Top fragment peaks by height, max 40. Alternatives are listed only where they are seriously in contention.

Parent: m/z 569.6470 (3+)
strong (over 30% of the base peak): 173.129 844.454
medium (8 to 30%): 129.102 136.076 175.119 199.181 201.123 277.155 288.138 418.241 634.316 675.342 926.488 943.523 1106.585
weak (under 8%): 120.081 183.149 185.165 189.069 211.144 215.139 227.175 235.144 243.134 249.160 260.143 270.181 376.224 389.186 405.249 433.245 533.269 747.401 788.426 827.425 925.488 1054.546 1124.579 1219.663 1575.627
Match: SLMGVIYVPLTDKDR
Confidence: 0.90
Competing matches: n/a
Mass error: +7.0 ppm | Intensity explained: 81% | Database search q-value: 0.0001 | Precursor neutral mass: 1705.919 Da | Order not shown by the fragments: S1-L2, M3-G4, K13-D14
Annotated peaks:
immonium Y 136.076
a2 173.129
y1 175.119
int(PL-CO) 183.149
int(MG) 189.069
b2 201.123
int(PL) 211.144
int(LT) 215.139
int(IY-CO) 249.160
int(GVI) 270.181
int(IY) 277.155
int(MGV) 288.138
int(VIY) 376.224
b4 389.186
y3 418.241
int(GVIY) 433.245
y4 533.269
y5 634.316
y6 747.401
y7-NH3 827.425
y7 844.454
y8-NH3 926.488
y8 943.523
y9 1106.585
y10 1219.663
Probably mixed in: LILEIAQHLGENTVR, charge 3, m/z 569.33; its peaks: b2 227.175, y6 675.342, y7 788.426, y8 925.488, y10 1124.579

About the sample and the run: Sampled organism(s): Schistosoma mansoni. Sample conditions: material: esophageal fragment; time: adult, 45 days after mouse infection. Proteolytic enzyme: trypsin.